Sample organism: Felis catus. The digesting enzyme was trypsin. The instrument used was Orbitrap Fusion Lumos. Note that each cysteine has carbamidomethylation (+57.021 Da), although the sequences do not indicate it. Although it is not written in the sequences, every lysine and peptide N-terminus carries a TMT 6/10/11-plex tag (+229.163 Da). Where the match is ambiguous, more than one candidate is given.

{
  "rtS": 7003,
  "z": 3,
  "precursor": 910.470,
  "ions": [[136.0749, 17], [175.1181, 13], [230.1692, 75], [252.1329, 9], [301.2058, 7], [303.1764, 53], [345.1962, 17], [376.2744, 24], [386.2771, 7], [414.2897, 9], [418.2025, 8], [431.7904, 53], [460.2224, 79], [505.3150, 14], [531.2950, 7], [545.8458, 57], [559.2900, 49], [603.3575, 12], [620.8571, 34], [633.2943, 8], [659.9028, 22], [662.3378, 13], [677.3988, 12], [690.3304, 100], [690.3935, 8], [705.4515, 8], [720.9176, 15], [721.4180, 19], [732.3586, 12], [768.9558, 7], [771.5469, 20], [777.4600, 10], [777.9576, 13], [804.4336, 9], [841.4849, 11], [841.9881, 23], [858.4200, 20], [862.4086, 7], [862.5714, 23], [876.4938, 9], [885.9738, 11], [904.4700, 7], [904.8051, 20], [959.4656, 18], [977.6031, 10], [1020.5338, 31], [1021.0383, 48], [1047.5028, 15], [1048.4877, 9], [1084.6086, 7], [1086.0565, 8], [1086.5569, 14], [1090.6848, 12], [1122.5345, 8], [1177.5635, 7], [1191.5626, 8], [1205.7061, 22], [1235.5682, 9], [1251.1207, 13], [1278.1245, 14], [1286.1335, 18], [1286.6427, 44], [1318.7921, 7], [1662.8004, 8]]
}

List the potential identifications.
{"DDVMPATYCEIDLDKEK": 0.99}

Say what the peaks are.
* 690.3304 = b4
* 460.2224 = b2
* 230.1692 = intact tag
* 545.8458 = y5^2
* 431.7904 = y3^2
* 559.2900 = b3
* 1021.0383 = y13^2 iso1
* 1020.5338 = y13^2
* 376.2744 = y1
* 862.5714 = y3
* 1205.7061 = y6
* 659.9028 = y7^2
* 858.4200 = b6
* 904.8051 = parent-H2O^3 iso1
* 959.4656 = b7
* 136.0749 = immonium Y
* 345.1962 = b1
* 505.3150 = y2
* 1086.5569 = y14^2 iso1
* 662.3378 = a4
* 603.3575 = y6^2
* 1090.6848 = y5
* 885.9738 = y10^2
* 977.6031 = y4
* 804.4336 = y9^2
* 1086.0565 = y14^2
* 1122.5345 = b8
* 1318.7921 = y7
* 531.2950 = a3
* 1177.5635 = b16^2
* 904.4700 = parent-H2O^3
Probably co-isolated: ALKPPCDLSLQSVEVAGSDGAR [z=3] - y1 175.1181, y3 303.1764, b2 414.2897, y4 418.2025, y7 633.2943, y8 732.3586, b3 771.5469, y11 1047.5028